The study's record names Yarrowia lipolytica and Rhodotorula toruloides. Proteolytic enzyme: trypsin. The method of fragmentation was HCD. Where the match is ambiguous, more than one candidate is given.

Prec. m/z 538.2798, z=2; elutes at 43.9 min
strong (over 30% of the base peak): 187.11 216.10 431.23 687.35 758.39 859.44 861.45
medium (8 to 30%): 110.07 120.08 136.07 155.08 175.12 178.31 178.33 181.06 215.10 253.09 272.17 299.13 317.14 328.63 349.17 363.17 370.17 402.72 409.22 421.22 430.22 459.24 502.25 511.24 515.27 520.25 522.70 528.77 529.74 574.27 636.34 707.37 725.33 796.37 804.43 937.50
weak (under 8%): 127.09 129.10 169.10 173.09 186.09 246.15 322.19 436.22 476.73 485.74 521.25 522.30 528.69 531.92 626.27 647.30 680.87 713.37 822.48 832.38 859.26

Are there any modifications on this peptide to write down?
Negative.

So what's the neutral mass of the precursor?
The neutral mass is 1074.545 Da, from (m/z − 1.00728) × 2.

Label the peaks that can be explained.
immonium Y (136.07); y(1) (175.12); a(2) (187.11); b(2) (215.10); y(2) (246.15); y(7)++ (402.72); y(3) (409.22); y(8)++ (431.23); y(4) (522.30); y(5) (636.34); y(6) (707.37); y(7) (804.43); y(8) (861.45)

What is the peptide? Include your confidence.
DVGPANLYAR
Confidence: 99%

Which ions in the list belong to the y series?
y1, y2, y3, y4, y5, y6, y7 and y8.

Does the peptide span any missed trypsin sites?
No.

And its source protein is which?
RHTO0S11e02806g1_1 (RHTO0S_11e02806g, A0A061B6U2, Rhodotorula toruloides), residues 221 to 230 (not unique: other genes encoding it, 2).

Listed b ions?
b2.